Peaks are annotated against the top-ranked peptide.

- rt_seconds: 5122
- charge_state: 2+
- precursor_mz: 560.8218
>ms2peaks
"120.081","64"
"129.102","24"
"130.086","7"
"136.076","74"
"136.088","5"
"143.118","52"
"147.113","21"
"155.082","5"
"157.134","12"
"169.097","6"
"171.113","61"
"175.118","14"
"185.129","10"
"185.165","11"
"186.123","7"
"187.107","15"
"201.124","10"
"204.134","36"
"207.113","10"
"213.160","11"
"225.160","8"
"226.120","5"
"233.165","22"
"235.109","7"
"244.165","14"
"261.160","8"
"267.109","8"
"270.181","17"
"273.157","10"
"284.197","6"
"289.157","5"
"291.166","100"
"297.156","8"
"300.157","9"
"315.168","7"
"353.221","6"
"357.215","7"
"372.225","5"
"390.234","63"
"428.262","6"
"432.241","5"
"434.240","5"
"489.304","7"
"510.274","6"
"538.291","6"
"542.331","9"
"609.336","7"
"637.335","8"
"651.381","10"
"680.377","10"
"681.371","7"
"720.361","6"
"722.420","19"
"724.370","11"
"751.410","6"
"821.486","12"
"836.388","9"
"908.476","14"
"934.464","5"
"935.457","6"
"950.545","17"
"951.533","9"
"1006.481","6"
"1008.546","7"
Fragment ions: 175.118 -> y1 +R | 538.291 -> y4 +YLS | 651.381 -> y5 +L | 722.420 -> y6 +A | 821.486 -> y7 +V | 950.545 -> y8 +E | 171.113 -> b2 +AV | 300.157 -> b3 +E | 143.118 -> a2 | 284.197 -> int(VAL) | 136.076 -> imm Y
Putative peptide: AVEVALYLSR
Confidence: very strong
Close rivals: none
Elemental formula: C51H85N13O15; Bond coverage: 6 of 9; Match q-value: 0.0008; Protein: Phosphoglycerate mutase 2 protein (gpmB, Q1LRC0); Species: Cupriavidus metallidurans

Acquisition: Species of origin: Cupriavidus metallidurans CH34. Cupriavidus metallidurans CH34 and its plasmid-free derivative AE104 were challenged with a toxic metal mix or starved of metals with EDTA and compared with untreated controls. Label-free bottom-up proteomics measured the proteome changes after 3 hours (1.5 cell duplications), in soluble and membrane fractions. Experimental condition: medium: Tris-buffered mineral salt medium with sodium gluconate. Protein cleavage by trypsin. Instrument used: Orbitrap Exploris 480. Fragmentation used: HCD.